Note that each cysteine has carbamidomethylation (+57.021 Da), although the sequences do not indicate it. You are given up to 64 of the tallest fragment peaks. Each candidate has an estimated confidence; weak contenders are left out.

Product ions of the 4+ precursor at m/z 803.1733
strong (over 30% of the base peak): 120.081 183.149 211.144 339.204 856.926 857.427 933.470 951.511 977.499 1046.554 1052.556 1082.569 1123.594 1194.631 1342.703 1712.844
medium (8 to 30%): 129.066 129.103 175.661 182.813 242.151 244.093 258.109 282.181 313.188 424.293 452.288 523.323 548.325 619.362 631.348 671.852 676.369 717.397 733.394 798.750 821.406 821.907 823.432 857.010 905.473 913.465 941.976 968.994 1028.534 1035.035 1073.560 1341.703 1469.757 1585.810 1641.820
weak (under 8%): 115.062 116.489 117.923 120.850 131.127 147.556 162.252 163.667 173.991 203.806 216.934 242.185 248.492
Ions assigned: 548.325 -> y4; 619.362 -> y5 +A; 951.511 -> y8 +FGQ; 1052.556 -> y9 +T; 1123.594 -> y10 +A; 1194.631 -> y11 +A; 1341.703 -> y12 +F; 1469.757 -> y13 +Q; 1641.820 -> y15 +GD; 821.406 -> y15²⁺; 1712.844 -> y16 +A; 856.926 -> y16²⁺; 913.465 -> y17²⁺ +I; 941.976 -> y18²⁺ +G; 977.499 -> y19²⁺ +A; 1082.569 -> y21²⁺ +PI; 676.369 -> b6; 733.394 -> b7 +G; 933.470 -> b9 +AE; 1046.554 -> b10 +I; 129.103 -> y1-H2O; 968.994 -> y19-NH3²⁺; 1073.560 -> y21-H2O²⁺; 1028.534 -> b10-H2O; 1035.035 -> b21-H2O²⁺; 905.473 -> a9; 129.066 -> int GA; 183.149 -> int IP-CO; 211.144 -> int IP; 242.151 -> int IAG; 242.185 -> int LK; 244.093 -> int DQ; 258.109 -> int GAE; 282.181 -> int PIA; 313.188 -> int AGIA; 339.204 -> int PIAG; 452.288 -> int PIAGI; 523.323 -> int PIAGIA; 120.081 -> imm. F; 821.907 -> y15²⁺ isotope; 857.427 -> y16²⁺ isotope; 1342.703 -> y12 isotope
Candidate: TDKALFGAEIPIAGIAGDQFAATFGQACLKK
Confidence: secure
PTMs: only the fixed ones
Elemental formula: C145H229N37O43S
Precursor error: +1.6 ppm
Explained intensity: 86%
Cleavages seen: 17 of 30
Observed mass: 3208.664 Da
Stretches of unproven order: T1-F6, A8-E9, P11-I12, G17-D18, F24-Q26, C28-K31

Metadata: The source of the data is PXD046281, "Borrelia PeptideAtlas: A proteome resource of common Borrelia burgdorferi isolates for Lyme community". The sample originates from Borreliella burgdorferi. Sample details: run type: fraction series; strain: B31-5A4; extract: total proteome, high pH reversed-phase fractionation; fraction: fraction 13.